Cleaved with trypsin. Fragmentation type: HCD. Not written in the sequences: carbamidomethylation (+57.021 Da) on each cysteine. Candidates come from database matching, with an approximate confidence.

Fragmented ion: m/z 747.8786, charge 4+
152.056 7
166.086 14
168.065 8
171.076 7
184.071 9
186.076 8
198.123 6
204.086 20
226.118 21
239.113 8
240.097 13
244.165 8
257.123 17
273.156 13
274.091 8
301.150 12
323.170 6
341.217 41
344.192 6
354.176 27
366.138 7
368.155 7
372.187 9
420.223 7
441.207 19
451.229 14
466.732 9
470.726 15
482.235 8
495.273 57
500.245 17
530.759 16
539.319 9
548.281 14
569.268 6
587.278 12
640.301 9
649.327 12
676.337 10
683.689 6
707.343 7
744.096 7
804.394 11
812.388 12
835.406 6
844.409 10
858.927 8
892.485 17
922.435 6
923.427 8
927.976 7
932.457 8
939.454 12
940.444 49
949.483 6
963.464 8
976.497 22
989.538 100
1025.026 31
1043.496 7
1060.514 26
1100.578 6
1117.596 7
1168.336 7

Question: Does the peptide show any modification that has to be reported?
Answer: None.

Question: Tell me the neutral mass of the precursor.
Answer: 2987.485 Da. Working: subtract the proton mass 1.00728 from the m/z, then multiply by 4.

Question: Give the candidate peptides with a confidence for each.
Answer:
1. GSGVAQSPQQPPPQQQQQQPPQQPTPPK | 99%

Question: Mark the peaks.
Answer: 184.071 is b3-H2O, 198.123 is internal PQ-CO, 226.118 is internal PQ, 244.165 is y2, 257.123 is internal QQ, 273.156 is a4, 301.150 is b4, 323.170 is internal QPP, 341.217 is y3, 344.192 is a5, 354.176 is b5-H2O, 372.187 is b5, 420.223 is internal QPPP, 441.207 is internal QSPQ, 451.229 is internal PQQP, 482.235 is b6-H2O, 495.273 is y9^2, 500.245 is b6, 539.319 is y5, 548.281 is internal PQQPP, 569.268 is b7-H2O, 587.278 is b7, 649.327 is internal PPQQPT, 676.337 is internal PPPQQQ, 707.343 is internal PPQQQQ, 812.388 is b9, 892.485 is y8, 922.435 is b10-H2O, 923.427 is b10-NH3, 927.976 is y16^2, 940.444 is b10, 976.497 is y17^2, 989.538 is y9, 1025.026 is y18^2, 1100.578 is y10-NH3, 1117.596 is y10

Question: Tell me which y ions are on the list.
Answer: y2, y3, y5, y8, y9, y10, y16, y17 and y18.

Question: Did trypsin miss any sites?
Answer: Count: 0.

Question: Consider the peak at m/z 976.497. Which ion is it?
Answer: m/z 976.497 = y17^2; the last 17 residues (PPQQQQQQPPQQPTPPK), charge 2+.